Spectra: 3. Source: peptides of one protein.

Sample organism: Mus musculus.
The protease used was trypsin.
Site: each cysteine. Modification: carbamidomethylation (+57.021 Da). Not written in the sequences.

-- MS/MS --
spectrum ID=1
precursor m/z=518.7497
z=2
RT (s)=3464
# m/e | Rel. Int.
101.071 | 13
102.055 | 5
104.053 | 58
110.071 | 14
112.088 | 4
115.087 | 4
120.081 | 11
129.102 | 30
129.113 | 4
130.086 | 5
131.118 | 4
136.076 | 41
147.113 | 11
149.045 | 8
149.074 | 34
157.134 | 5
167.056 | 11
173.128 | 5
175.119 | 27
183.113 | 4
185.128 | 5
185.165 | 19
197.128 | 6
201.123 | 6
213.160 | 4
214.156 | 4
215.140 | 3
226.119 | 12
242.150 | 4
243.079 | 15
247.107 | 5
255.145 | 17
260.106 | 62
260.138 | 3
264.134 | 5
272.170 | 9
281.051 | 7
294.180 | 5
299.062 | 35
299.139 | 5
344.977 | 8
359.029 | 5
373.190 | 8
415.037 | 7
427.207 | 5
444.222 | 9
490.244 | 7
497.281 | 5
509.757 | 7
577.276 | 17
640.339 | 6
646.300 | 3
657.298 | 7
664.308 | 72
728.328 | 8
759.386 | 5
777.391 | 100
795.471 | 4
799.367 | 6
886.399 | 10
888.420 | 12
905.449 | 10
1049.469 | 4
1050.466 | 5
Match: MQISSSMPR
Posterior probability: 0.99
Annotated peaks:
777.391: y(7)
664.308: y(6)
260.106: b(2)
104.053: imm. M
175.119: y(1)
255.145: y(2)-NH3
577.276: y(5)
243.079: b(2)-NH3
101.071: imm. Q
888.420: y(8)-NH3
905.449: y(8)
444.222: y(8)-H2O^2
272.170: y(2)
373.190: b(3)
490.244: y(4)
201.123: int IS
759.386: y(7)-H2O
173.128: int IS-CO
112.088: imm. R-NH3
242.150: int QI
183.113: int IS-H2O
214.156: int QI-CO
129.113: imm. R
646.300: y(6)-H2O

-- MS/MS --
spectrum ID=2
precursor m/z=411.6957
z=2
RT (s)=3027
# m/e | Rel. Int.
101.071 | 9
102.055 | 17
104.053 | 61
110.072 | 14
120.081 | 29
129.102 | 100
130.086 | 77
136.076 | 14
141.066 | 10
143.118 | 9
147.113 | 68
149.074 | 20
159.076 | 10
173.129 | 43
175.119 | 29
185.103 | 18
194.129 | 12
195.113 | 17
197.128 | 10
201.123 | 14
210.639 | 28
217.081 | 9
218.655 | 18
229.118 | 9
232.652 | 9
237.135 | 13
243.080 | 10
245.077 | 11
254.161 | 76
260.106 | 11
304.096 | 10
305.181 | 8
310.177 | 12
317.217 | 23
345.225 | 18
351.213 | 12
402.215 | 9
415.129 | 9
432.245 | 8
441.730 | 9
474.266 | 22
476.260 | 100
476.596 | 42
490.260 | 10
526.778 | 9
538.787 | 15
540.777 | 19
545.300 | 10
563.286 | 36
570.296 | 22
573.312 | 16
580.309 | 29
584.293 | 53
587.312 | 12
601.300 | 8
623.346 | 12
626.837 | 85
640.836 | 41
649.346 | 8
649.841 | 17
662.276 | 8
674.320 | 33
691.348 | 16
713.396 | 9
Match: MQMDGLK
Posterior probability: 0.99
Annotated peaks:
129.102: y(1)-H2O
130.086: y(1)-NH3
147.113: y(1)
104.053: imm. M
563.286: y(5)
674.320: y(6)-NH3
317.217: y(3)
691.348: y(6)
260.106: b(2)
304.096: int MDG
243.080: b(2)-NH3
101.071: imm. Q
432.245: y(4)

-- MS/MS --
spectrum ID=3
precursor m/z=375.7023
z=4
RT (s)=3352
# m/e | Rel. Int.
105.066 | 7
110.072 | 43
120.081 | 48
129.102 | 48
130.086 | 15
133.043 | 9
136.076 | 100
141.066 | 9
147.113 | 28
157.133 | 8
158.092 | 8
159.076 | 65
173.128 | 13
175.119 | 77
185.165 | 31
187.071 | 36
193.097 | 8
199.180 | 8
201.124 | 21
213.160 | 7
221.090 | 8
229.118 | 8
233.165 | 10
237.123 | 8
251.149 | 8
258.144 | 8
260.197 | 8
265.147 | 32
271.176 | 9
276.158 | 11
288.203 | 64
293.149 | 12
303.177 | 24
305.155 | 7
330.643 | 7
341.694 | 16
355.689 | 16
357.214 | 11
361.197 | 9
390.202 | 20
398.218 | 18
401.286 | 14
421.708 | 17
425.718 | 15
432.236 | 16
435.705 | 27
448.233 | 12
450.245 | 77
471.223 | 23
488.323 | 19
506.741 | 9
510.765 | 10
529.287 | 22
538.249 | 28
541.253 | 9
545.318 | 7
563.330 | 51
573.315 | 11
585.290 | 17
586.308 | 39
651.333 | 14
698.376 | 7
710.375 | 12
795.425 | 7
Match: YRGPVHCAASILR
Posterior probability: 0.99
Annotated peaks:
136.076: imm. Y
175.119: y(1)
288.203: y(2)
110.072: imm. H
435.705: b(7)^2
471.223: b(8)^2
488.323: y(4)
355.689: b(6)^2
401.286: y(3)
710.375: b(6)
573.315: b(5)
133.043: imm. C(cam)
506.741: b(9)^2
541.253: b(10)-H2O^2
271.176: y(2)-NH3
158.092: y(1)-NH3
545.318: a(5)
Likely co-fragmented peptide: VETPLHMAAR, 3+, precursor 375.53. Ions: b(2) 229.118, y(4) 448.233, y(5) 585.290, y(6) 698.376, y(7) 795.425

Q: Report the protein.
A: Solute carrier family 25 member 45 (Slc25a45, Q8CFJ7).

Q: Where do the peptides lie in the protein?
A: MQISSSMPR (135-143), YRGPVHCAASILR (144-156), MQMDGLK (229-235).

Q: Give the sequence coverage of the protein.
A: The covered part amounts to 29 of 288 residues (10%).